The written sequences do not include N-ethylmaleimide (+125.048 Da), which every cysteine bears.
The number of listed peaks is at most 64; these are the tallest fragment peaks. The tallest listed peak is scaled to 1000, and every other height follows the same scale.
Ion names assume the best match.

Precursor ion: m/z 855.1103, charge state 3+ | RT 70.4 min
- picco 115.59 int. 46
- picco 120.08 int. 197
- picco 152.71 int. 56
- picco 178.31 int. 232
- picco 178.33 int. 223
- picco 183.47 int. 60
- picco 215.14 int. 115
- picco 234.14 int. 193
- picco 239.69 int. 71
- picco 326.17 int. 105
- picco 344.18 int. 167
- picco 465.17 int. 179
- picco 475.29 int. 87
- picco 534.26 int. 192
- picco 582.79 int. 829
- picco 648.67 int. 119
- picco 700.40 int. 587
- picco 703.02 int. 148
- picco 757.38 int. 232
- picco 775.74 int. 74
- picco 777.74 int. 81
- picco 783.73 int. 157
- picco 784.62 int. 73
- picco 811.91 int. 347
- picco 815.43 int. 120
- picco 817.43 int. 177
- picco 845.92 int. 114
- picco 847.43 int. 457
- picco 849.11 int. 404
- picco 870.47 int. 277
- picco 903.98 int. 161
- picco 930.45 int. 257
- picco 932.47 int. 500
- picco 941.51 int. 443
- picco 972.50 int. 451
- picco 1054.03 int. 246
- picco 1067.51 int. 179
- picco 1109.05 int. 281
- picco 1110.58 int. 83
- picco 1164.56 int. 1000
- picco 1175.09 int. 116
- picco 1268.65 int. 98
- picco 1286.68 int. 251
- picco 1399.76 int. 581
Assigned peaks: {"y(2)": 234.14, "y(4)": 475.29, "y(6)": 700.40, "y(7)": 815.43, "y(8)": 930.45, "y(9)": 1067.51, "y(9)++": 534.26, "y(10)": 1164.56, "y(10)++": 582.79, "y(14)++": 811.91, "y(15)++": 847.43, "y(16)++": 903.98, "y(17)++": 972.50, "y(18)++": 1054.03, "y(19)++": 1110.58, "y(20)++": 1175.09, "y(20)+++": 783.73, "b(2)": 215.14, "b(3)": 344.18, "b(6)": 757.38, "b(7)": 870.47, "b(8)": 941.51, "b(11)": 1286.68, "b(12)": 1399.76, "b(14)++": 817.43, "b(16)++": 932.47, "b(19)++": 1109.05, "b(3)-H2O": 326.17, "b(11)-H2O": 1268.65, "precursor-H2O+++": 849.11, "int. PHDD": 465.17, "immonium F": 120.08}
Possible peptides:
  ITELYHLAPTFLPHDDPQQLSK: 99%
PTMs: none
Formula: C118H179N29O35
Calculated mass: 2562.3118 Da
Mass error: -1.1 ppm
Matched intensity: 88%
Backbone bonds with an ion: 16 of 21
Neutral mass: 2562.309 Da
Order not shown by the fragments: I1-T2, P9-F11, P17-Q18, S21-K22

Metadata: Organisms in this study: Yarrowia lipolytica and Rhodotorula toruloides. Sample details: strain: IFO0880; material: cells; method: label-free data-dependent acquisition, Orbitrap Fusion Lumos. Proteins were cut into peptides with trypsin. Spectra were acquired by HCD fragmentation.